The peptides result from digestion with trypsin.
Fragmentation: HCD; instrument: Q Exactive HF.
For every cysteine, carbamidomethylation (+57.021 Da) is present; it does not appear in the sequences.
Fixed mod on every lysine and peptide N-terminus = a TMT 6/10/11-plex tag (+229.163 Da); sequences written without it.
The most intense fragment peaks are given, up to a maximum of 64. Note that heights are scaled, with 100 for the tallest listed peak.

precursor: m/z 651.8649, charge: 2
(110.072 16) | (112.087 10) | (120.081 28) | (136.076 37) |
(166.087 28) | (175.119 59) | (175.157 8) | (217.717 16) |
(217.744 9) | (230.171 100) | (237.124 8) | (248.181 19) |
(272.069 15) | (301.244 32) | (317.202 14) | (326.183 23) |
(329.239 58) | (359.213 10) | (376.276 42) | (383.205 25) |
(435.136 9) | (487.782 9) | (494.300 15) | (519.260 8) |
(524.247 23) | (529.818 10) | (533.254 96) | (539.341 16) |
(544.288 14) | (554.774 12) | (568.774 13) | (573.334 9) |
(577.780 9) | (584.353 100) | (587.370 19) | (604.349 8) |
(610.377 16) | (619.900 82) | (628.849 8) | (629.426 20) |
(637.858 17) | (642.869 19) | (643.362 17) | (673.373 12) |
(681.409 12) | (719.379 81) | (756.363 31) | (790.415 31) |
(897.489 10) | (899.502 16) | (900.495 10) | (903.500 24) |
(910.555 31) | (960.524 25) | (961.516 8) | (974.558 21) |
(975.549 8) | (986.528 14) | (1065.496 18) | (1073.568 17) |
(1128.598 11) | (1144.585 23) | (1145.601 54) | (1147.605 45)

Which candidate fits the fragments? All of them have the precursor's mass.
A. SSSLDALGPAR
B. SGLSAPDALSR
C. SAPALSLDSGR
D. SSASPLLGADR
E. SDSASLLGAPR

A, that is, SSSLDALGPAR.

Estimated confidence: 99%
Identified fragments: [(112.087, "imm R-NH3"), (175.119, "y1+"), (230.171, "whole tag"), (317.202, "b1+"), (326.183, "y3-NH3+"), (383.205, "y4-NH3+"), (584.353, "y6+"), (604.349, "b4+"), (719.379, "b5+"), (790.415, "b6+"), (899.502, "y9+"), (903.500, "b7+"), (960.524, "b8+"), (986.528, "y10+")]